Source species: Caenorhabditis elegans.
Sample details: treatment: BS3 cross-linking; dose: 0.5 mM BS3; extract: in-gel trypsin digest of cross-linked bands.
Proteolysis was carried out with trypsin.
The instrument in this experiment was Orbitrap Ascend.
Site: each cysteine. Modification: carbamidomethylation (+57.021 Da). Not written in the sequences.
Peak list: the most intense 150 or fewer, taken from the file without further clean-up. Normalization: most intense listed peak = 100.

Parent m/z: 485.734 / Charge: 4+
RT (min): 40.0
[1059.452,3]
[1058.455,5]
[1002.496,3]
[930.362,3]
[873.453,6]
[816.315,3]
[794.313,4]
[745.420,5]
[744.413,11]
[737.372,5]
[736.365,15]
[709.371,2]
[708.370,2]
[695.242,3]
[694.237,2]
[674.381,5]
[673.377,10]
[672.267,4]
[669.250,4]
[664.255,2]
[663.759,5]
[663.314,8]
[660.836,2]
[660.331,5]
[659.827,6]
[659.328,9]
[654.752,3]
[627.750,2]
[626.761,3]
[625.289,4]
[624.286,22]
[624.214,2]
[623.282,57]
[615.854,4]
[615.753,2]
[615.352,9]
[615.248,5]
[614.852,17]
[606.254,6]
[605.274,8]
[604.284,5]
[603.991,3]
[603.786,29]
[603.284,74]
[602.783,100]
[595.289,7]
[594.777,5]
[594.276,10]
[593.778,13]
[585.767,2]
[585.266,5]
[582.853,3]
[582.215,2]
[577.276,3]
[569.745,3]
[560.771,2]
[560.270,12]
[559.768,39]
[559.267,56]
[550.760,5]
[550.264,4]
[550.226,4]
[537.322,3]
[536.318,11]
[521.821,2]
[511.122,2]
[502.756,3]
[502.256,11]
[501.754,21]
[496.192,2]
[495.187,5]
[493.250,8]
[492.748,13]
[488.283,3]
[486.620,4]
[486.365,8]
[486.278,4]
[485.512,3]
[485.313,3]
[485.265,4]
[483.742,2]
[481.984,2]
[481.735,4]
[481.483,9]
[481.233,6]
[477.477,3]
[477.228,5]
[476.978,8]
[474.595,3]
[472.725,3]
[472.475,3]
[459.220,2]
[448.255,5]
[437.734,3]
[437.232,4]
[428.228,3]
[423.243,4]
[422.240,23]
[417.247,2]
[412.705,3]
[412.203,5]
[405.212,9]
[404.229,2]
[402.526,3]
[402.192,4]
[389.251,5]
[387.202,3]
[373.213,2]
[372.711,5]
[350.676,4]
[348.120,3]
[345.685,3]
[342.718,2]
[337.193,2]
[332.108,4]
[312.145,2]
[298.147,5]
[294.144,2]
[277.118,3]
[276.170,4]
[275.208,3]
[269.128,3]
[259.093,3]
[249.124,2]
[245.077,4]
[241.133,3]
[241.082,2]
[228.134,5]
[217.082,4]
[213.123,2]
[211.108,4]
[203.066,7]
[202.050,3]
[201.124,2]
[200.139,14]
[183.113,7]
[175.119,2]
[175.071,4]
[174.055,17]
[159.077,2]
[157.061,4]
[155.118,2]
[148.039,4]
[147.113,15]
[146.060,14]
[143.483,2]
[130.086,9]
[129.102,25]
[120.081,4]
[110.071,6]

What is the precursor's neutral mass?
1938.907 Da [(m/z − 1.00728) × 4].

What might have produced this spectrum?
KFEW(+31.99)LSDEEAHFNKK
Confidence: probable, 90%

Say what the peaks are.
110.07 immonium H | 120.08 immonium F | 129.10 y1-18 | 130.09 y1-17 | 147.11 y1 | 175.07 int(SD-28) | 183.11 int(LS-18) | 201.12 int(LS) | 203.07 int(SD) | 217.08 int(DE-28) | 241.08 int(EE-18) | 245.08 int(DE) | 249.12 int(FE-28) | 259.09 int(EE) | 275.21 y2 | 276.17 b2 | 277.12 int(FE) | 312.15 b4^2 | 332.11 int(SDE) | 337.19 y5^2 | 348.12 int(EW(+31.99)) | 372.71 y6^2 | 373.21 y6^2 iso1 | 387.20 b3-18 | 389.25 y3 | 402.19 y10^3 | 402.53 y10^3 iso1 | 405.21 b3 | 412.20 b6^2 | 412.71 b6^2 iso1 | 428.23 y7-18^2 | 437.23 y7^2 | 437.73 y7^2 iso1 | 481.23 precursor-18^4 | 481.48 precursor-17^4 | 481.74 precursor-17^4 iso1 | 481.98 precursor-17^4 iso2 | 492.75 y8-18^2 | 493.25 y8-18^2 iso1 | 495.19 int(FEW(+31.99)) | 496.19 int(FEW(+31.99)) iso1 | 501.75 y8^2 | 502.26 y8^2 iso1 | 502.76 y8^2 iso2 | 536.32 y4 | 537.32 y4 iso1 | 550.26 y9-18^2 | 559.27 y9^2 | 559.77 y9^2 iso1 | 560.27 y9^2 iso2 | 560.77 y9^2 iso3 | 593.78 y10-18^2 | 594.28 y10-18^2 iso1 | 594.78 y10-18^2 iso2 | 595.29 a4 | 602.78 y10^2 | 603.28 y10^2 iso1 | 603.79 y10^2 iso2 | 604.28 y10^2 iso3 | 605.27 b4-18 | 606.25 b4-17 | 623.28 b4 | 624.29 b4 iso1 | 625.29 b4 iso2 | 659.33 y11^2 | 659.83 y11^2 iso1 | 660.33 y11^2 iso2 | 660.84 y11^2 iso3 | 673.38 y5 | 674.38 y5 iso1 | 708.37 a5 | 736.37 b5 | 737.37 b5 iso1 | 744.41 y6 | 745.42 y6 iso1 | 873.45 y7 | 1002.50 y8